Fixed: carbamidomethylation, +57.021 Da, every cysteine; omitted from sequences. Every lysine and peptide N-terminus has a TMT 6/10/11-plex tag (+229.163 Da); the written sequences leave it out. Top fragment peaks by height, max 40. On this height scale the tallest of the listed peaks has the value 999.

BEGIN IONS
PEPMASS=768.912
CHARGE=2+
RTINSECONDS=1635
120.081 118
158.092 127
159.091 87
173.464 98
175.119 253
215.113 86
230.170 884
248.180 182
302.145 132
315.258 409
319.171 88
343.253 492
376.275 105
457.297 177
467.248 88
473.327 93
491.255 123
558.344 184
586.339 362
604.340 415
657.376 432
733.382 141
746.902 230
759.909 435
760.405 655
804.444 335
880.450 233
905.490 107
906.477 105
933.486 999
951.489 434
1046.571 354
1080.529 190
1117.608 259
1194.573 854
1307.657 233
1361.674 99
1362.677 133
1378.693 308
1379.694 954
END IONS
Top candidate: INEAFEIATSGR (prob. 0.99)
Mods: only the fixed ones | Monoisotopic mass: 1535.8147 Da | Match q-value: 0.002 | Source protein: Acetolactate synthase (CTHT_0031330, G0S4K5) | Species: Chaetomium thermophilum | Stretches of unproven order: S10-G11
Fragment ions:
  175.12 y1
  319.17 y3
  491.26 y5
  604.34 y6
  733.38 y7
  880.45 y8
  951.49 y9
  1080.53 y10
  1194.57 y11
  343.25 b1
  457.30 b2
  586.34 b3
  657.38 b4
  804.44 b5
  933.49 b6
  1046.57 b7
  1117.61 b8
  158.09 y1-NH3
  215.11 y2-NH3
  302.15 y3-NH3
  315.26 a1
  558.34 a3
  905.49 a6
  759.91 precursor-H2O++
  760.41 precursor-NH3++
  120.08 imm F
  230.17 whole tag

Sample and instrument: The sample was obtained from Thermochaetoides thermophila. Experimental condition: strain: CGMCC 3.17990; material: mycelium; medium: CCM medium; time: 3 days growth; temperature: 30, 50 and 55 °C mixed in one TMT set; fraction: 6. Proteins were subjected to digestion with trypsin. Mass spectrometer: Q Exactive Plus. Fragmentation method: HCD.